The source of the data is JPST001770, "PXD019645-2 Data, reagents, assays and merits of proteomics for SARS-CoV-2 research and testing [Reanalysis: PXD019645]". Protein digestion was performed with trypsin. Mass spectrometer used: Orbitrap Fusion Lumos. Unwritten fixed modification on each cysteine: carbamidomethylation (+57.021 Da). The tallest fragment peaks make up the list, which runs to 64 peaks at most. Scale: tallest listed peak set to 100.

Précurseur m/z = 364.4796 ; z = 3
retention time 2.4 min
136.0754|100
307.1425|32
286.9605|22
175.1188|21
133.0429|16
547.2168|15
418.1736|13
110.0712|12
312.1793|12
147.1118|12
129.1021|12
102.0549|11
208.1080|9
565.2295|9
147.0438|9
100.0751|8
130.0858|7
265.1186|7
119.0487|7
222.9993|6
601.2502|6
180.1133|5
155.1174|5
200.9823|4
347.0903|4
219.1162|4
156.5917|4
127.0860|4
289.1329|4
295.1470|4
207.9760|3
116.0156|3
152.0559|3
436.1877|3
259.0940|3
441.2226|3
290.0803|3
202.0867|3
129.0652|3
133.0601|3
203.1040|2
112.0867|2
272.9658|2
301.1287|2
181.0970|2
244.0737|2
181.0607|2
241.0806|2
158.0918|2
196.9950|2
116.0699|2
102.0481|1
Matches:
- M(ox)VEDCEHR: 95%
Monoisotopic mass: 1090.4172 Da; Share of listed intensity explained: 23%; Backbone bonds with an ion: 4 of 7; Observed mass: 1090.417 Da; Residues the ladder does not order: M1-D4
Ion assignments:
- y1 +R, 175.1188
- y2 +H, 312.1793
- y2^2, 156.5917
- y3 +E, 441.2226
- y4 +C, 601.2502
- y4^2, 301.1287
- y1-NH3, 158.0918
- y2-NH3, 295.1470
- a2, 219.1162
- imm. E, 102.0549
- imm. H, 110.0712
- imm. R-NH3, 112.0867
- imm. C(cam), 133.0429